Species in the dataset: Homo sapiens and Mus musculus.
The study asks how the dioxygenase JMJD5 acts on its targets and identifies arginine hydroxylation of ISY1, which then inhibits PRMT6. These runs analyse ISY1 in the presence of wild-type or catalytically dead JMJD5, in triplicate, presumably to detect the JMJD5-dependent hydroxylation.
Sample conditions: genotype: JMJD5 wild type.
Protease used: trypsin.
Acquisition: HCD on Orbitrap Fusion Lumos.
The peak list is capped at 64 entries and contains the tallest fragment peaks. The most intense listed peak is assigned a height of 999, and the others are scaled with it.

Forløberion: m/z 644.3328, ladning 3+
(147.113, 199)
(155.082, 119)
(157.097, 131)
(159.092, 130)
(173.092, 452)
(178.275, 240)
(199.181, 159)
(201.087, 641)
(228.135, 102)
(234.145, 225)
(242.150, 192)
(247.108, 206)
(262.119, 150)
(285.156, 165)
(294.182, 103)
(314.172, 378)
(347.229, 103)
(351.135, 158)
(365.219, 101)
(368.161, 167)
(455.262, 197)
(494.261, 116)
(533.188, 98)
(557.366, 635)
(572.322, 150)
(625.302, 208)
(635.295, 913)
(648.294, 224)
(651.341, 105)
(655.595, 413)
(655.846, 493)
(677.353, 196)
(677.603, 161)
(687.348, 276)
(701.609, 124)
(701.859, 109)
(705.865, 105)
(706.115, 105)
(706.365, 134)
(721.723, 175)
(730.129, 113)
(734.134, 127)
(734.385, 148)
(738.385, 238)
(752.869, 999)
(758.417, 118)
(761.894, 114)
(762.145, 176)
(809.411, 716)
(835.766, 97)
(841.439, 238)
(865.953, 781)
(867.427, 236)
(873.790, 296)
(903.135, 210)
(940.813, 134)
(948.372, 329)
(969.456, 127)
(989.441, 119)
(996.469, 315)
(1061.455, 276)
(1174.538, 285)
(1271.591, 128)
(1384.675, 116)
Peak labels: 147.113 [y1], 234.145 [y2], 347.229 [y3], 557.366 [y5], 572.322 [y10++], 687.348 [y12++], 752.869 [y13++], 809.411 [y14++], 865.953 [y15++], 201.087 [b2], 314.172 [b3], 173.092 [a2]
Top hit: AELIMDDDRTVDPLLSK - 0.99
Theoretical neutral mass: 1929.9717 Da | Explained intensity: 36% | Bonds covered: 9 of 16 | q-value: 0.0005 | From protein: Microtubule-associated protein 9 (MAP9, Q49MG5) | Location: 319-335 | Taxon: Homo sapiens